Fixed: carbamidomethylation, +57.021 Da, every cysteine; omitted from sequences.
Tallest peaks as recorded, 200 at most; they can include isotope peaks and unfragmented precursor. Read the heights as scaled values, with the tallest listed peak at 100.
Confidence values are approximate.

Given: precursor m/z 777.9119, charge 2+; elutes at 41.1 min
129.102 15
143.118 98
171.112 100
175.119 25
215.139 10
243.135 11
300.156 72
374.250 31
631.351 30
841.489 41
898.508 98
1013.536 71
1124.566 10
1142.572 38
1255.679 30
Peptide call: GIELEDGPIAADKAR
Estimated confidence: 0.99
Modifications: none
Chemical formula: C66H111N19O24
Monoisotopic mass: 1553.8049 Da
Error: +2.8 ppm
Explained intensity: 93%
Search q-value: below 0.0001
Annotation:
143.118 a2
171.112 b2
175.119 y1
215.139 int(IE-CO)
243.135 int(IE)
300.156 b3
374.250 y3
631.351 y6
841.489 y8
898.508 y9
1013.536 y10
1124.566 y11-H2O
1142.572 y11

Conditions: The analysed material came from Microbacterium sp. Experimental condition: strain: HG3. The digesting enzyme was trypsin. Mass spectrometer: Q Exactive HF.